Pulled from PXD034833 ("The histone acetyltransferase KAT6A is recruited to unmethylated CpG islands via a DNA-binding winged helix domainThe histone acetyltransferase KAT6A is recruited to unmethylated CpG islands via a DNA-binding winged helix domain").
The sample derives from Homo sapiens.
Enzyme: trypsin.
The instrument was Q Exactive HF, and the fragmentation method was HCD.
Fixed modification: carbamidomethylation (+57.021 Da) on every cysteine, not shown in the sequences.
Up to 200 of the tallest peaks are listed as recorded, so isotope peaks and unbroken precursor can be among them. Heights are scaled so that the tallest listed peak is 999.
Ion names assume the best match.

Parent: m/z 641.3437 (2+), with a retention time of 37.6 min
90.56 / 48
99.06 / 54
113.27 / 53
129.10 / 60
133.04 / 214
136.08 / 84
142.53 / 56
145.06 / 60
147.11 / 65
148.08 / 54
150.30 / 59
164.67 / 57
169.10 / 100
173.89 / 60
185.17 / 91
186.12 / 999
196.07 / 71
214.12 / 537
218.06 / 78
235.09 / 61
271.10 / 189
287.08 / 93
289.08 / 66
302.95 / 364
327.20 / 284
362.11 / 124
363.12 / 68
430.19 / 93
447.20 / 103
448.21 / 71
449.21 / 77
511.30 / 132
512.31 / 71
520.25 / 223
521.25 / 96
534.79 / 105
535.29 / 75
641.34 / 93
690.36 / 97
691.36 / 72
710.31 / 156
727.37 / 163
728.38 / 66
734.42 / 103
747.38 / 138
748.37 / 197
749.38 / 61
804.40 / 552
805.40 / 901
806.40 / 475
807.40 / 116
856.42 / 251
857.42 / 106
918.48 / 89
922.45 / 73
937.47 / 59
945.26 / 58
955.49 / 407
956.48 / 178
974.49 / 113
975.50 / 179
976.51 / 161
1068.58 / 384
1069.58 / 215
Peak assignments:
| m/z | ion |
|---|---|
| 186.12 | a2 |
| 214.12 | b2 |
| 955.49 | y8 |
| 1068.58 | y9 |
| 327.20 | b3 |
| 856.42 | y7 |
| 1069.58 | y9 M+1 |
| 956.48 | y8 M+1 |
| 727.37 | y6 |
| 511.30 | y4 |
| 857.42 | y7 M+1 |
| 534.79 | y9^2 |
| 512.31 | y4 M+1 |
| 728.38 | y6 M+1 |
| 147.11 | y1 |
| 129.10 | y1-H2O |
| 937.47 | y8-H2O |
Possible peptides:
#1 NVLVESEHQVK	99%
Chemical formula: C55H92N16O19
Monoisotopic mass: 1280.6725 Da
From protein: Tyrosine-protein kinase JAK1 (JAK1, P23458)
Residues: 1008-1018
Observed mass: 1280.673 Da
Looks chimeric with: GSCGIGGGIGGGSSR [z=2] - b2 145.06, b4 362.11, y6 520.25, y8 690.36, y9 747.38, y10 804.40